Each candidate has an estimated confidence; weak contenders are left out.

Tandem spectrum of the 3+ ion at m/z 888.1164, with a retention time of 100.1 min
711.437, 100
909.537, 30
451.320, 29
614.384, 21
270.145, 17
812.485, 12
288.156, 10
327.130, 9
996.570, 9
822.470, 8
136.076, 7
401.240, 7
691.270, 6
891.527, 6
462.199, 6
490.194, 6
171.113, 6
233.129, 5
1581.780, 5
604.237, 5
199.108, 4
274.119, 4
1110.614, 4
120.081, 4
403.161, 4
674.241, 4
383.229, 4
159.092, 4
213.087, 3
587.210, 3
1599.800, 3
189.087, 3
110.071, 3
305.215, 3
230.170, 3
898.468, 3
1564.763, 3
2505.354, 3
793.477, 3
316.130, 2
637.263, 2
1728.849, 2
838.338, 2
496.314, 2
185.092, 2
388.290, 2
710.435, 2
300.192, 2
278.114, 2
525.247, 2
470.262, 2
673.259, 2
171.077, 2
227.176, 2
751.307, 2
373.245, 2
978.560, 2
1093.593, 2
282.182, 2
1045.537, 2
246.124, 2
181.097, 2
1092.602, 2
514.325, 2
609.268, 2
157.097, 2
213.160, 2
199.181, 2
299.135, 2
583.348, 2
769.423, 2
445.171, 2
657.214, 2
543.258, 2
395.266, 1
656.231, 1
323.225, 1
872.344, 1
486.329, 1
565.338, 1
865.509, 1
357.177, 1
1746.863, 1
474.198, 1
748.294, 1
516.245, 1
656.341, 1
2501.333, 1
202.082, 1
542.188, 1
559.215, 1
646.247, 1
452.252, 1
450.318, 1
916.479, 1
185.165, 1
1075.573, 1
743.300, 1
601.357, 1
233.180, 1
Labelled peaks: [(120.08, "imm(F)"), (136.08, "imm(Y)"), (157.10, "int. SP-CO"), (159.09, "imm(W)"), (171.08, "b2-H2O"), (171.11, "int. PT-CO"), (181.10, "int. PT-H2O"), (185.09, "int. SP"), (185.17, "int. VL-CO"), (189.09, "b2"), (199.11, "int. PT"), (199.18, "int. LL-CO"), (202.08, "int. NS"), (213.09, "int. PD"), (213.16, "int. VL"), (227.18, "int. LL"), (246.12, "int. SW-CO"), (270.15, "b3-H2O"), (274.12, "int. SW"), (278.11, "int. NY"), (282.18, "int. SVL-H2O"), (288.16, "b3"), (299.14, "int. NSP"), (300.19, "int. SVL"), (305.22, "tag ion"), (316.13, "int. WE"), (327.13, "int. PDN"), (373.25, "a4"), (383.23, "b4-H2O"), (401.24, "b4"), (403.16, "int. SWE"), (451.32, "y1"), (462.20, "int. YNSP"), (474.20, "int. FPDN"), (486.33, "a5"), (490.19, "int. PDNY"), (496.31, "b5-H2O"), (514.33, "b5"), (516.25, "int. LSWE"), (583.35, "b6-H2O"), (601.36, "b6"), (604.24, "int. PDNYN"), (614.38, "y2"), (691.27, "int. PDNYNS"), (711.44, "y3"), (769.42, "b7-H2O"), (812.49, "y4"), (891.53, "y5-H2O"), (898.47, "b8-H2O"), (909.54, "y5"), (916.48, "b8"), (978.56, "y6-H2O"), (996.57, "y6"), (1045.54, "b9-H2O"), (1092.60, "y7-H2O"), (1093.59, "y7-NH3"), (1110.61, "y7"), (1581.78, "y11-H2O"), (1599.80, "y11"), (1728.85, "y12-H2O"), (1746.86, "y12")]
Candidates:
- TSVLLSWEFPDNYNSPTPYK(+304.21) [99%]
Formula: C118[13C]7H181N25[15N]2O37
Calculated mass: 2661.3287 Da
Mass error: -0.5 ppm
Bonds covered: 14 of 19
Order taken from the database: T1-S2, W7-E8, P10-Y13

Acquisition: Source species: Rattus norvegicus. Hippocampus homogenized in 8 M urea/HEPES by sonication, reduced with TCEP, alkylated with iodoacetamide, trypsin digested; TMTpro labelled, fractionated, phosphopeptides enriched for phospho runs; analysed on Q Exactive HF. Sample conditions: material: hippocampus; time: young adult (8 weeks old at start); tmt mix: ethanol gavage and water gavage rats; fraction: 2. Proteolysis was carried out with trypsin. Instrument for these spectra: Q Exactive HF.